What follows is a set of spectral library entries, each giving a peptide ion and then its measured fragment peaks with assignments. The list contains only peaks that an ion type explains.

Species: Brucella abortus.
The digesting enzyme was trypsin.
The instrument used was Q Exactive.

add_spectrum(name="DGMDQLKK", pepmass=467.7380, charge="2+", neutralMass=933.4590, peak_list=[(129.10,52,"y1-H2O"),(130.09,30,"y1-NH3"),(145.06,15,"a2"),(147.11,43,"y1"),(161.08,13,"internal GM-CO"),(173.06,18,"b2"),(189.07,6,"internal GM"),(242.19,15,"internal LK"),(244.09,30,"internal DQ"),(247.07,4,"internal MD"),(257.20,4,"y2-H2O"),(275.21,34,"y2"),(276.10,4,"a3"),(304.10,13,"b3"),(316.19,4,"y5 2+"),(357.18,12,"internal DQL"),(375.13,6,"internal MDQ"),(381.71,17,"y6 2+"),(388.29,12,"y3"),(401.12,4,"b4-H2O"),(410.22,37,"y7 2+"),(419.13,11,"b4"),(458.73,5,"precursor-H2O 2+"),(498.34,6,"y4-H2O"),(499.32,18,"y4-NH3"),(516.35,18,"y4"),(613.37,4,"y5-H2O"),(614.36,3,"y5-NH3"),(631.38,100,"y5"),(762.42,26,"y6"),(819.44,11,"y7")])
ID confidence: 0.99